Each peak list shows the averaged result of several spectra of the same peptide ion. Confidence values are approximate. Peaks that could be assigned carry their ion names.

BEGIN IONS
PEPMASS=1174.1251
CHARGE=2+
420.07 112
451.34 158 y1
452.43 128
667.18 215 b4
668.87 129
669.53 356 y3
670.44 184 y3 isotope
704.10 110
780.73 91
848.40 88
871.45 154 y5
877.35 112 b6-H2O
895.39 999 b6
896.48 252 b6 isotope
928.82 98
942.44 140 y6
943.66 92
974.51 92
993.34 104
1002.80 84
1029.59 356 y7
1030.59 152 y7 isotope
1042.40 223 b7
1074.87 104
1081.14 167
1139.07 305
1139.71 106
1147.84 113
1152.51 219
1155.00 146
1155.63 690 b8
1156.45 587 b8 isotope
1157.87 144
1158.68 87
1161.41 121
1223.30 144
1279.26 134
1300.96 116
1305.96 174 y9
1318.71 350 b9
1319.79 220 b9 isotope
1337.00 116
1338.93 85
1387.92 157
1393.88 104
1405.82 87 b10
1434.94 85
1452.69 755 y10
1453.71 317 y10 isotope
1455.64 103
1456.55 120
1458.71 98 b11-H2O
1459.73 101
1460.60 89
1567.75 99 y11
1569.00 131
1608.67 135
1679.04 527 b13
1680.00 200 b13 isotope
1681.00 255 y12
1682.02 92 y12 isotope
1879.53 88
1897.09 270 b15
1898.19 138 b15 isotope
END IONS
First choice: [+304.2054]-GTGFLDFLYSASDAFK[+304.2054]
Confidence in the match: confident, 99%
Mods: an iTRAQ 8-plex tag on the N-terminus and an iTRAQ 8-plex tag on K16 | Formula: C96[13C]14H163N23[15N]2O31 | Matched intensity: 65% | Bond coverage: 10 of 15 | Residues whose order the peaks leave open: G1-F4, S12-D13, A14-F15

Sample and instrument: Taxon: Arabidopsis thaliana. The fragmentation method was CID. MS2 resolution: low (0.5 m/z tolerance).